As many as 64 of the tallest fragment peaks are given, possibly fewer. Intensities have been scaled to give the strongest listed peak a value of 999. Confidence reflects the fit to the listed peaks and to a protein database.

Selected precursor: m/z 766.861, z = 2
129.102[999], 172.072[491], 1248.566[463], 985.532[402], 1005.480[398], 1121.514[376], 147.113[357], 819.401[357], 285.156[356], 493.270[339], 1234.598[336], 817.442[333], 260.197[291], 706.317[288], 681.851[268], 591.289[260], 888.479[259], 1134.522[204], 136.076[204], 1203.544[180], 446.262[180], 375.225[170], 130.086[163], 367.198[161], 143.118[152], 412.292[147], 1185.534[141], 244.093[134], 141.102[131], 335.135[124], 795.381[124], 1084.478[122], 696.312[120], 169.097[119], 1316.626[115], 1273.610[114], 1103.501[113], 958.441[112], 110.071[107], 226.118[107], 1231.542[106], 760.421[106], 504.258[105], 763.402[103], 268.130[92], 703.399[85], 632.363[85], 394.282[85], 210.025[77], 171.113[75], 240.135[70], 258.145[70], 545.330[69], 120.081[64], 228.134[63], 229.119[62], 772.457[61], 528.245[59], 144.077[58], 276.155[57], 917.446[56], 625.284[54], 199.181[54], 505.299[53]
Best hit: NGINEWLDSHGYK (99%)
Chemical formula: C68H97N19O22
Cleavages seen: 10 of 12
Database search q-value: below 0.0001
Protein match: Dihydroorotate dehydrogenase (pyrD, A0A2G9IET6)
Protein positions: 280-292
Fragment ions:
* 110.071 = Imm-H
* 129.102 = y1-H2O
* 130.086 = y1-NH3
* 136.076 = Imm-Y
* 144.077 = a2
* 147.113 = y1
* 172.072 = b2
* 268.130 = b3-NH3
* 285.156 = b3
* 367.198 = y3
* 504.258 = y4
* 528.245 = b5
* 591.289 = y5
* 696.312 = b6-H2O
* 706.317 = y6
* 819.401 = y7
* 1005.480 = y8
* 1134.522 = y9
* 1231.542 = y10-NH3
* 1248.566 = y10

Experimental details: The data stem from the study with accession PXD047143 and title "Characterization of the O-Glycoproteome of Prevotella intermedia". The sample derives from Prevotella intermedia ATCC 25611 = DSM 20706. Proteins were proteolysed with trypsin. Acquisition was done on Orbitrap Fusion Lumos.